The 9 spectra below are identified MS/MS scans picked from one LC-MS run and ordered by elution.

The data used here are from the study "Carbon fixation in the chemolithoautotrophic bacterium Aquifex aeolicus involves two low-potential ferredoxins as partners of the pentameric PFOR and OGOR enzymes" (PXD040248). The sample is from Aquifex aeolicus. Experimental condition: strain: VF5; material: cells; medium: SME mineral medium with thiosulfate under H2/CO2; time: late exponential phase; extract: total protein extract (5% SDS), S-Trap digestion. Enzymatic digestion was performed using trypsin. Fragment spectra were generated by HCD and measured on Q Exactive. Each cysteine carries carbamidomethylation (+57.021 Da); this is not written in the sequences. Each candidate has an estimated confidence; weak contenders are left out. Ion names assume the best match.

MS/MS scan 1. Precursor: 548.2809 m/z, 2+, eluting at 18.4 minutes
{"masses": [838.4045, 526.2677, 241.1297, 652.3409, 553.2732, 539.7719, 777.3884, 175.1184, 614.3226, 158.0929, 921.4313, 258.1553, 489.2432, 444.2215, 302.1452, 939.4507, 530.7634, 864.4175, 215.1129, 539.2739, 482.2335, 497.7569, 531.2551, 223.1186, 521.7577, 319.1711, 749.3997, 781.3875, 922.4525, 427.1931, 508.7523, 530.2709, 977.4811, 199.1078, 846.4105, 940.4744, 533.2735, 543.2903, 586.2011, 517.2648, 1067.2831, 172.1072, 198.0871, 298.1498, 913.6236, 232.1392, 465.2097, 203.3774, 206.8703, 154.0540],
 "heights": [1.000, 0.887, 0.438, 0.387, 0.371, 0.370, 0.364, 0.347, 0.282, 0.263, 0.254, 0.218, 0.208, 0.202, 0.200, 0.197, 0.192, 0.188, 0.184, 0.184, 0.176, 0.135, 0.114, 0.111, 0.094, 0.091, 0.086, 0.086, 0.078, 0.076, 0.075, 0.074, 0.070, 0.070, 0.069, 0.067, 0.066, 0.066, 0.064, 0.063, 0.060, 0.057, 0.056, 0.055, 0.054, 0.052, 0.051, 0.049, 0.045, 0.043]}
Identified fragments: y1 = 175.1184, y2 = 232.1392, y3 = 319.1711, y4 = 482.2335, y5 = 553.2732, y6 = 652.3409, y7 = 781.3875, y8 = 838.4045, y9++ = 497.7569, b2 = 258.1553, b4 = 444.2215, b5 = 543.2903, b6 = 614.3226, b7 = 777.3884, b8 = 864.4175, b9 = 921.4313, y1-NH3 = 158.0929, y2-NH3 = 215.1129, y3-NH3 = 302.1452, y4-NH3 = 465.2097, y9-NH3 = 977.4811, y9-NH3++ = 489.2432, b2-NH3 = 241.1297, b3-NH3 = 298.1498, b4-NH3 = 427.1931, b5-NH3 = 526.2677, b8-H2O = 846.4105, precursor-H2O++ = 539.2739, precursor-NH3++ = 539.7719
Putative IDs:
1) TRGEVAYSGR | 99%
Calculated mass: 1094.5469 Da
Precursor error: +0.3 ppm
Matched intensity: 81%
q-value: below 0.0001
Order not shown by the fragments: none

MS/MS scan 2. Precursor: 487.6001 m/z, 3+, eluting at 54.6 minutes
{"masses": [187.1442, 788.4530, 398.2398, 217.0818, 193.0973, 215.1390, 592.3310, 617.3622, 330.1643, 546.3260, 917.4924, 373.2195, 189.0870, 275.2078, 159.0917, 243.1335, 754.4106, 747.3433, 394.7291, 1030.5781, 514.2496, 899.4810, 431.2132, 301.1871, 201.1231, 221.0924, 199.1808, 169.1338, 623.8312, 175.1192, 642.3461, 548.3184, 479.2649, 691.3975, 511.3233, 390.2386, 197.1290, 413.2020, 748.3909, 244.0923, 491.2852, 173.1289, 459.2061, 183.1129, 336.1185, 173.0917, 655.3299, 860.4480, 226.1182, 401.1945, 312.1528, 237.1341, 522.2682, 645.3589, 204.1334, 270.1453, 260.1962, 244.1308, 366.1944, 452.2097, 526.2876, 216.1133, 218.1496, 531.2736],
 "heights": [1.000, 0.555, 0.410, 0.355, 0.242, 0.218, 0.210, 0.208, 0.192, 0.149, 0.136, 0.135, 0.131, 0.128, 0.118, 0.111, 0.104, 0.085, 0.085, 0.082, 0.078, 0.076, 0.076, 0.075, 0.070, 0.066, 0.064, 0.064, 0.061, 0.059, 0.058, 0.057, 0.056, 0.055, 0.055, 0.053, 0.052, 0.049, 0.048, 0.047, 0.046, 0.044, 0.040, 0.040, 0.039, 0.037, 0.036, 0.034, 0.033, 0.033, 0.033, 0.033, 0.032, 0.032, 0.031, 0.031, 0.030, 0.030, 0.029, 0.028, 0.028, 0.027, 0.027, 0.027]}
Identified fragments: y2 = 275.2078, y3 = 390.2386, y4 = 491.2852, y5 = 592.3310, y6 = 691.3975, y7 = 788.4530, y7++ = 394.7291, y8 = 917.4924, y9 = 1030.5781, y11++ = 623.8312, b2 = 215.1390, b4 = 431.2132, y8-H2O = 899.4810, b2-H2O = 197.1290, b4-H2O = 413.2020, b5-H2O = 526.2876, b6-H2O = 655.3299, a2 = 187.1442, int. IS-CO = 173.1289, int. IS-H2O = 183.1129, int. SE-CO = 189.0870, int. IS = 201.1231, int. SE = 217.0818, int. EI = 243.1335, int. DK = 244.1308, int. ISE-H2O = 312.1528, int. ISE = 330.1643, int. SEIE = 459.2061, int. PVTTD = 514.2496, int. PVTTDK = 642.3461
Putative IDs:
1) TISEIEPVTTDKK | 99%
Calculated mass: 1459.7770 Da
Precursor error: +1.0 ppm
Matched intensity: 62%
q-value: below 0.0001
Order not shown by the fragments: T1-I2, S3-E4

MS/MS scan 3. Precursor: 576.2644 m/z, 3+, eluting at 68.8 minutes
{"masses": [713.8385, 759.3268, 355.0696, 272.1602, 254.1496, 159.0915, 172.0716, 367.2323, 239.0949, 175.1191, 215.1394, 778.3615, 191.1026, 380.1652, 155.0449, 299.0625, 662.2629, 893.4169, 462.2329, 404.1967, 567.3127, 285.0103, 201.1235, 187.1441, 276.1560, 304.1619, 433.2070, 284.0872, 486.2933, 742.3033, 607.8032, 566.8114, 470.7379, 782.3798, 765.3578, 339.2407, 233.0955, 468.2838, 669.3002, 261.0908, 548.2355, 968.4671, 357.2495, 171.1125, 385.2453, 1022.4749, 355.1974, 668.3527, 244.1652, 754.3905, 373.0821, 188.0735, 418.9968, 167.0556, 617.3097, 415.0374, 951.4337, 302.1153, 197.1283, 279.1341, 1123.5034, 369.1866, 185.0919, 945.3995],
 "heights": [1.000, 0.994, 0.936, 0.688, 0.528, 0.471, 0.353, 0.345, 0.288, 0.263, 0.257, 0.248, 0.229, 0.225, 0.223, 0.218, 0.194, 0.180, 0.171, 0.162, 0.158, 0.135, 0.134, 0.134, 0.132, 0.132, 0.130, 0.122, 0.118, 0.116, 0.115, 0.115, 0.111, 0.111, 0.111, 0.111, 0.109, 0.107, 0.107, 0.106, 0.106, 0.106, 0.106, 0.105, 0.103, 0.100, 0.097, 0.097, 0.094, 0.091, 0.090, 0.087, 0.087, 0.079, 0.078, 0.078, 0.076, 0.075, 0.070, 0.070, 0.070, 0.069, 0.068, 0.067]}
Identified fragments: y1 = 175.1191, y2 = 304.1619, y3 = 433.2070, y4 = 548.2355, y5 = 662.2629, y6 = 759.3268, y6++ = 380.1652, y7 = 945.3995, y9++ = 607.8032, y11++ = 713.8385, y12++ = 778.3615, b2 = 172.0716, b6 = 669.3002, b7 = 782.3798, b8 = 968.4671, y6-NH3 = 742.3033, b2-NH3 = 155.0449, b3-NH3 = 284.0872, b7-NH3 = 765.3578, b8-NH3 = 951.4337, a7 = 754.3905, int. PDR = 369.1866, int. PDRIW = 668.3527, immonium W = 159.0915
Putative IDs:
1) GNEPDRIWPNDEER | 99%
Calculated mass: 1725.7707 Da
Precursor error: +0.4 ppm
Matched intensity: 44%
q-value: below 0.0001
Order not shown by the fragments: G1-N2, P4-D5

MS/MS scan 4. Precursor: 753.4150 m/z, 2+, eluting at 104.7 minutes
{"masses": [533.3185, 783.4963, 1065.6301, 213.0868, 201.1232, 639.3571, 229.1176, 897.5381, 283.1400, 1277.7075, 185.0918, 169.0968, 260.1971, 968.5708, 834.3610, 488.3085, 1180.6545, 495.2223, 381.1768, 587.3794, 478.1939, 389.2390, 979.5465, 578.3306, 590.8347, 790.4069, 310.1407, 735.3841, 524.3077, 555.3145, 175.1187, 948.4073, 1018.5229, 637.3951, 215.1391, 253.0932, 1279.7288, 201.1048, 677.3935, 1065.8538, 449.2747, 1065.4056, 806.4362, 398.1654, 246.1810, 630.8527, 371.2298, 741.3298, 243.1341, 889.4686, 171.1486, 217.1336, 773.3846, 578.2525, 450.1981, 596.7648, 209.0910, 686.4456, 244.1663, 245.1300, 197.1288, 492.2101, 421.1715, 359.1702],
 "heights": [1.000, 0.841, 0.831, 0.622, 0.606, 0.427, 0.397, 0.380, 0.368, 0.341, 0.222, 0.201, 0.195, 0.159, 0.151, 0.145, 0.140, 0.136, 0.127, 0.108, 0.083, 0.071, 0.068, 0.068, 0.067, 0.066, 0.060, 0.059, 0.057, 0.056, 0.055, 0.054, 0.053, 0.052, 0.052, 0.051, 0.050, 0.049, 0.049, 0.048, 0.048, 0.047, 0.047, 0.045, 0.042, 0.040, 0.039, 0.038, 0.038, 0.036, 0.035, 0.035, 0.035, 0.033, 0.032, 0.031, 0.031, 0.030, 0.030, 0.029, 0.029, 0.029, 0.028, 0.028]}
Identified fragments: y2 = 260.1971, y3 = 389.2390, y4 = 488.3085, y5 = 587.3794, y6 = 686.4456, y7 = 783.4963, y8 = 897.5381, y8++ = 449.2747, y9 = 968.5708, y10 = 1065.6301, y10++ = 533.3185, y11 = 1180.6545, y11++ = 590.8347, y12 = 1277.7075, y12++ = 639.3571, b2 = 229.1176, b10 = 1018.5229, y3-H2O = 371.2298, y10-H2O++ = 524.3077, y12-NH3++ = 630.8527, a2 = 201.1232, int. PA = 169.0968, int. PD-CO = 185.0918, int. PV = 197.1288, int. PD = 213.0868, int. EL-CO = 215.1391, int. EL = 243.1341, int. PAN = 283.1400, int. PDP = 310.1407, int. PDPA = 381.1768, int. DPAN = 398.1654, int. PDPAN = 495.2223, int. PANPVV = 578.3306, int. PVVVEL = 637.3951
Putative IDs:
1) VEPDPANPVVVELK | 99%
Calculated mass: 1504.8137 Da
Precursor error: +1.2 ppm
Matched intensity: 85%
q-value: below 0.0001
Order not shown by the fragments: V1-E2, L13-K14

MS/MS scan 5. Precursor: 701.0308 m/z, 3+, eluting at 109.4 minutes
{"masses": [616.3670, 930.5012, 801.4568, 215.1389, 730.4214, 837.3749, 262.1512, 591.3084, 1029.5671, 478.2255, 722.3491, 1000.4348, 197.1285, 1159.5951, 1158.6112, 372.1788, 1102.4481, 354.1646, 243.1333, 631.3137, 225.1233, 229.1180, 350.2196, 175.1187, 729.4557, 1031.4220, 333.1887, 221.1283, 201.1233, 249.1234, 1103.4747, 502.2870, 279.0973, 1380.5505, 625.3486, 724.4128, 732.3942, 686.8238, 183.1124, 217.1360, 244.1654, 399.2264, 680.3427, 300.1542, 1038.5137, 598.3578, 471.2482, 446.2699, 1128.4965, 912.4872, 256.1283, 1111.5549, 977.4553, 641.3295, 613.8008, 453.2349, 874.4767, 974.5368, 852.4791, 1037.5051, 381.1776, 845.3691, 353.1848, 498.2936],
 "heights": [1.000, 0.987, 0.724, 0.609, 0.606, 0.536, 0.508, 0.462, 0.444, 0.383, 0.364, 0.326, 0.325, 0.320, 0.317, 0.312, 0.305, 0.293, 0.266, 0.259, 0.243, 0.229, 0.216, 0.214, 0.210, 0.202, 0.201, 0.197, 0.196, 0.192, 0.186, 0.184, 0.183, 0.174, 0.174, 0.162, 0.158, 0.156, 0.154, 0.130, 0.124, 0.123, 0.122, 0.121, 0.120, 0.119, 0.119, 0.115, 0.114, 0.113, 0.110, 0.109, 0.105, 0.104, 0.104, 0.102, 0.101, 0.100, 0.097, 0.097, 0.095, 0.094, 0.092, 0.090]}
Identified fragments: y6 = 616.3670, y7 = 729.4557, b3 = 350.2196, b5 = 625.3486, b6 = 724.4128, b7 = 852.4791, b10 = 1111.5549, b12++ = 686.8238, y4-NH3++ = 201.1233, y5-NH3 = 502.2870, y6-H2O = 598.3578, y13-H2O++ = 680.3427
Putative IDs:
1) VLHFQVQSGDNM[Oxidation]IPTATVK | 90%
Calculated mass: 2100.0674 Da
Precursor error: +1.5 ppm
Matched intensity: 17%
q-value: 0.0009
Order not shown by the fragments: V1-H3, F4-Q5, S8-D10, N11-M12, P14-K19

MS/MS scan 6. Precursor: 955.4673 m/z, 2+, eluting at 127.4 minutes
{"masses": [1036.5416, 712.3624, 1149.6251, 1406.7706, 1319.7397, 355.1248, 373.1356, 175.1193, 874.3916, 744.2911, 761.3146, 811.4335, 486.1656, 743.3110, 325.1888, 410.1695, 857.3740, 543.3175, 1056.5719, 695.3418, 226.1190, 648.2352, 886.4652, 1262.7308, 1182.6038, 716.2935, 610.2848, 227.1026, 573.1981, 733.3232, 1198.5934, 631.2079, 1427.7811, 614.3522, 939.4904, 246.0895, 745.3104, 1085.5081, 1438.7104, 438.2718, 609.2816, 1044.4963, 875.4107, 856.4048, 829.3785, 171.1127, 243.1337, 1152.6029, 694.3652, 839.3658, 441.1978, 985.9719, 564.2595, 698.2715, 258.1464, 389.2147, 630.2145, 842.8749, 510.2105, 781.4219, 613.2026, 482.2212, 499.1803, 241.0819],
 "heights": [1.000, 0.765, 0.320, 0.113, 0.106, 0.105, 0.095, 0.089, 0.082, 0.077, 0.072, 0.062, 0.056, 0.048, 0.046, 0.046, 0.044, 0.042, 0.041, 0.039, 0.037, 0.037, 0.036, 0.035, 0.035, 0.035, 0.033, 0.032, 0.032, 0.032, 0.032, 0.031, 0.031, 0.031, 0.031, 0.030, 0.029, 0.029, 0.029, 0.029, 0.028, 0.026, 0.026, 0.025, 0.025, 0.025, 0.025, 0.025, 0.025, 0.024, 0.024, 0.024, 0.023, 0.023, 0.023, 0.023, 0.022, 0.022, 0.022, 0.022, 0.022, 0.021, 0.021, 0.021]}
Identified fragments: y1 = 175.1193, y3 = 389.2147, y6 = 712.3624, y7 = 811.4335, y8 = 939.4904, y9 = 1036.5416, y10 = 1149.6251, y12 = 1319.7397, y13 = 1406.7706, b3 = 373.1356, b6 = 648.2352, b7 = 761.3146, b8 = 874.3916, b11 = 1198.5934, y6-NH3 = 695.3418, b2-H2O = 241.0819, b3-H2O = 355.1248, b4-H2O = 486.1656, b5-H2O = 573.1981, b6-H2O = 630.2145, b6-NH3 = 631.2079, b7-H2O = 743.3110, b7-NH3 = 744.2911, b8-NH3 = 857.3740, a7 = 733.3232, int. GI = 171.1127, int. PQ = 226.1190, int. PE = 227.1026, int. NM = 246.0895, int. SGI = 258.1464, int. PQV = 325.1888, int. LPQV = 438.2718, int. PEVD = 441.1978
Putative IDs:
1) EENMSGILPQVPPEVDR | 99%
Calculated mass: 1908.9251 Da
Precursor error: -2.7 ppm
Matched intensity: 80%
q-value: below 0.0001
Order not shown by the fragments: E1-N3, P12-E14, V15-D16

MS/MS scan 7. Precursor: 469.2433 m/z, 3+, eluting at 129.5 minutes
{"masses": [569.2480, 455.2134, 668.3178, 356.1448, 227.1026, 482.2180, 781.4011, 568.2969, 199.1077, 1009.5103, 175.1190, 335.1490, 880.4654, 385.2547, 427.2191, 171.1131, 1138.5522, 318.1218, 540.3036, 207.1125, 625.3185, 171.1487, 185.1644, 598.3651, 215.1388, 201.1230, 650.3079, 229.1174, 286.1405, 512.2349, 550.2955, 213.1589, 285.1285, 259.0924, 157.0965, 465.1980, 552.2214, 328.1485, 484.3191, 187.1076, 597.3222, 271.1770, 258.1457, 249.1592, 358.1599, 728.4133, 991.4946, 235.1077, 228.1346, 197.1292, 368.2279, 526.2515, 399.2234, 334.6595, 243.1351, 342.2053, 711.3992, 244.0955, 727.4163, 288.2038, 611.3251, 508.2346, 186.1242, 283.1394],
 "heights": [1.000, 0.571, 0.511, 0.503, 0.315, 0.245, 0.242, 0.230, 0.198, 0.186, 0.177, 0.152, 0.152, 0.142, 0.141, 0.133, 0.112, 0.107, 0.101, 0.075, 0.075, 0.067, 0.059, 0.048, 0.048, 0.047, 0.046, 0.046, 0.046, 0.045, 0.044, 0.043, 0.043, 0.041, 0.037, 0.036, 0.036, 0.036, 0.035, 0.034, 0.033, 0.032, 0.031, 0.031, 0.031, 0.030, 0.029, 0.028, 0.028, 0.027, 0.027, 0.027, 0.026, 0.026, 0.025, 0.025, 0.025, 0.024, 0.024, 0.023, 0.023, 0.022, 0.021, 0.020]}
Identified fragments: y1 = 175.1190, y2 = 335.1490, y3 = 482.2180, y4 = 569.2480, y4++ = 285.1285, y5 = 668.3178, y5++ = 334.6595, y6 = 781.4011, y7 = 880.4654, y8 = 1009.5103, y9 = 1138.5522, b2 = 171.1131, b5 = 526.2515, b6 = 625.3185, y2-NH3 = 318.1218, y4-NH3 = 552.2214, y5-H2O = 650.3079, y8-H2O = 991.4946, b5-H2O = 508.2346, a6 = 597.3222, int. VI-CO = 185.1644, int. VS = 187.1076, int. PE-CO = 199.1077, int. EV-CO = 201.1230, int. SF-CO = 207.1125, int. VI = 213.1589, int. PE = 227.1026, int. EV = 229.1174, int. SF = 235.1077, int. EE = 259.0924, int. PEE = 356.1448, int. EEV = 358.1599, int. PEEV = 455.2134, int. PEEVI = 568.2969
Putative IDs:
1) GIPEEVIVSFCR | 99%
Calculated mass: 1404.7071 Da
Precursor error: +0.7 ppm
Matched intensity: 81%
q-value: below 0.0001
Order not shown by the fragments: G1-I2

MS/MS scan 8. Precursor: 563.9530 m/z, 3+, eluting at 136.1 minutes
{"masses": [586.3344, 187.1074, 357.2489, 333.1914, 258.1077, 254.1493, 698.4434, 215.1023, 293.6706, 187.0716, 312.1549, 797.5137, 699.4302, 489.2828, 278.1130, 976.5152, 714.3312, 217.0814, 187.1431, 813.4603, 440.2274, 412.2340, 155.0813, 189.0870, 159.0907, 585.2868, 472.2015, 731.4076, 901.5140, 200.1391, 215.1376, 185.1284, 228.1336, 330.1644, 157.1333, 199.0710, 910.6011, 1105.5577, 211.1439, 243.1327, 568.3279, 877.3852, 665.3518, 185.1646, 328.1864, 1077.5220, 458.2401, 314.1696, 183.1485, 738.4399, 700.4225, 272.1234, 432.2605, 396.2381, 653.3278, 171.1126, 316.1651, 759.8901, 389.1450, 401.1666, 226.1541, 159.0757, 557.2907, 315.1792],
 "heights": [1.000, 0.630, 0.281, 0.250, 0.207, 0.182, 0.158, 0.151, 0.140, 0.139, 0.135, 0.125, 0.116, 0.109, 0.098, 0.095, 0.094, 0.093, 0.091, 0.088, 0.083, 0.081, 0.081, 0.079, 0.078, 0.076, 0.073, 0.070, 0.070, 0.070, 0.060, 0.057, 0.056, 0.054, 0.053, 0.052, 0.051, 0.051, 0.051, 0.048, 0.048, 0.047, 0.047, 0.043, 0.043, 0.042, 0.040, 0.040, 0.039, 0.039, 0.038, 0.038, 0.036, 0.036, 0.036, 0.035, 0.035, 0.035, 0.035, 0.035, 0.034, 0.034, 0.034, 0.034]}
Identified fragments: y2 = 333.1914, y3 = 432.2605, y4 = 489.2828, y5 = 586.3344, y5++ = 293.6706, y7 = 813.4603, y8 = 976.5152, y9 = 1105.5577, b2 = 215.1023, b3 = 272.1234, b4 = 401.1666, b5 = 472.2015, b6 = 585.2868, b7 = 714.3312, b8 = 877.3852, y2-H2O = 315.1792, y2-NH3 = 316.1651, a2 = 187.1074, a6 = 557.2907, int. PG = 155.0813, int. AL-CO = 157.1333, int. GE-CO = 159.0757, int. IP-CO = 183.1485, int. AL = 185.1284, int. GE = 187.0716, int. NI-CO = 200.1391, int. IP = 211.1439, int. LE-CO = 215.1376, int. NI = 228.1336, int. LE = 243.1327, int. PGV = 254.1493, int. GEA = 258.1077, int. YN = 278.1130, int. EAL = 314.1696, int. PGVW = 440.2274, immonium W = 159.0907
Putative IDs:
1) DVGEALEYNIPGVWK | 99%
Calculated mass: 1688.8410 Da
Precursor error: -2.3 ppm
Matched intensity: 69%
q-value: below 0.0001
Order not shown by the fragments: D1-V2, N9-I10, W14-K15

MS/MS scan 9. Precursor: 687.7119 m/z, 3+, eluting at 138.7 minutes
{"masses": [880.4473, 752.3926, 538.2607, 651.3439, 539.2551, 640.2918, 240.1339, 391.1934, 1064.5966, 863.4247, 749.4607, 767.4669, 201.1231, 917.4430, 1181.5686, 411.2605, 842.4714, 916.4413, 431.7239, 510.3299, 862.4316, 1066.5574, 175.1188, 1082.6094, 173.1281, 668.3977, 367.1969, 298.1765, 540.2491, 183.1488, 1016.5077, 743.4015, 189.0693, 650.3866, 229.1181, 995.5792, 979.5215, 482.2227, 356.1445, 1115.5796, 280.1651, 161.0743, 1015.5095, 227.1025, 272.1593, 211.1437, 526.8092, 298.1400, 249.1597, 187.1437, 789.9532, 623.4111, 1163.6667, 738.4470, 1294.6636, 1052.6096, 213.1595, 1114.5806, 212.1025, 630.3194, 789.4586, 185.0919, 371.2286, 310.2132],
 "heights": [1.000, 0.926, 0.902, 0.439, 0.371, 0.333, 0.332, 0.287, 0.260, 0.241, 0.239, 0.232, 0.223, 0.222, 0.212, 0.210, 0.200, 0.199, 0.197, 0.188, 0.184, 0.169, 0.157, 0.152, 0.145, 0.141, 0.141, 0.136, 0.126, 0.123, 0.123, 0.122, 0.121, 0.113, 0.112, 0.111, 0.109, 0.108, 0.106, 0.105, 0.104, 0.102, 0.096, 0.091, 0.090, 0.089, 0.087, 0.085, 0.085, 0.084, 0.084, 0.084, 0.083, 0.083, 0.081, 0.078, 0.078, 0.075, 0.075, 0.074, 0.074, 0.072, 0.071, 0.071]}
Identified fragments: y1 = 175.1188, y3 = 391.1934, y4 = 538.2607, y5 = 651.3439, y6 = 752.3926, y7 = 880.4473, y8 = 979.5215, y9 = 1066.5574, y10 = 1181.5686, y11 = 1294.6636, b6 = 668.3977, b7 = 767.4669, b9 = 995.5792, b10 = 1082.6094, y7-NH3 = 863.4247, y7-H2O++ = 431.7239, b2-H2O = 240.1339, b6-H2O = 650.3866, b7-H2O = 749.4607, b10-H2O = 1064.5966, b11-H2O = 1163.6667, int. SL-CO = 173.1281, int. PS = 185.0919, int. SL = 201.1231, int. LV = 213.1595, int. LD = 229.1181, int. PSL-H2O = 280.1651, int. PSL = 298.1765, int. PSLL = 411.2605, int. PSLLV = 510.3299, int. PSLLVL = 623.4111
Putative IDs:
1) EKPSLLVLDSVQTIFSER | 99%
Calculated mass: 2060.1154 Da
Precursor error: -0.7 ppm
Matched intensity: 65%
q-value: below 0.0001
Order not shown by the fragments: E1-L6, S16-E17